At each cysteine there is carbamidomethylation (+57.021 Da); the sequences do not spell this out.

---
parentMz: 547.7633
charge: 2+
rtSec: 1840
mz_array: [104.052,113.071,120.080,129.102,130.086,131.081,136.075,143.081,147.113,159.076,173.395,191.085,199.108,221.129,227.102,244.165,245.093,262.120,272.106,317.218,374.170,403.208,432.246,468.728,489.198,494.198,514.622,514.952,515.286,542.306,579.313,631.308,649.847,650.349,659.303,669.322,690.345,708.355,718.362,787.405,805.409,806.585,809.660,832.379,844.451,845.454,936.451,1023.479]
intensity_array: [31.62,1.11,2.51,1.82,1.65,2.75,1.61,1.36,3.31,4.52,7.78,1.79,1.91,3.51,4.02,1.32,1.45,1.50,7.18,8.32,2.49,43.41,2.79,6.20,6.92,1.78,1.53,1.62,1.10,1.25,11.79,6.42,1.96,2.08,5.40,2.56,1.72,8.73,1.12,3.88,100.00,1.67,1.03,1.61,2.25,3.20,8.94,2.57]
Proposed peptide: ASMPEFDGLK
Assignment confidence: 99%
Chemical formula: C48H75N11O16S
Error: +0.6 ppm
Protein match: Leucine-specific-binding protein (livK, A0A0D8FQH3)
Location: 58-67
Fragment annotation: 104.052 -> immonium M; 120.080 -> immonium F; 129.102 -> y1-H2O; 130.086 -> y1-NH3; 131.081 -> a2; 147.113 -> y1; 159.076 -> b2; 199.108 -> int(PE-CO); 227.102 -> int(PE); 262.120 -> a3; 272.106 -> b3-H2O; 317.218 -> y3; 374.170 -> int(PEF); 403.208 -> y7²⁺; 432.246 -> y4; 468.728 -> y8²⁺; 489.198 -> int(PEFD); 579.313 -> y5; 659.303 -> int(PEFDGL); 690.345 -> y6-H2O; 708.355 -> y6; 787.405 -> y7-H2O; 805.409 -> y7; 936.451 -> y8; 1023.479 -> y9

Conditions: Sampled organism(s): Ferrimicrobium acidiphilum DSM 19497. Experimental condition: run type: fraction series; strain: DSM 19497; material: cells; fraction: basic reverse phase fraction 07. The peptides result from digestion with trypsin. The measurements used Orbitrap Fusion as the mass spectrometer and HCD for fragmentation.